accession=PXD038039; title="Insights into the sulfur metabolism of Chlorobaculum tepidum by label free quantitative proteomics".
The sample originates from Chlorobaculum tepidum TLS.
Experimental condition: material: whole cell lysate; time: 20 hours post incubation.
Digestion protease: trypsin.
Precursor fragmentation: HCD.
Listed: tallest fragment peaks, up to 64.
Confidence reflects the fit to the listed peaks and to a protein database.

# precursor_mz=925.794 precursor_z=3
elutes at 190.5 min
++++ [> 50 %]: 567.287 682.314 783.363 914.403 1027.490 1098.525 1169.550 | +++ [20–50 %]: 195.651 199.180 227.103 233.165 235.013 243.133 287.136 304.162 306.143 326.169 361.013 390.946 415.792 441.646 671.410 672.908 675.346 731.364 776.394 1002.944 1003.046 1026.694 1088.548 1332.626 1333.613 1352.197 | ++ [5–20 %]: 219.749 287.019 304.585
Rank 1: TGQQLFTPEVASALYAAIMTDTGSFR
Probability correct: 0.90
Not ruled out: none in contention
Mods: none | Monoisotopic mass: 2774.3585 Da | Share of listed intensity explained: 51% | Backbone bonds with an ion: 10 of 25 | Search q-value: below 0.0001 | Neutral mass: 2774.360 Da
Assigned peaks:
  227.10 internal PE
  287.14 b3
  306.14 internal YAA
  326.17 internal PEV
  567.29 y5
  675.35 b6
  682.31 y6
  776.39 b7
  783.36 y7
  914.40 y8
  1027.49 y9
  1098.53 y10
  1332.63 y12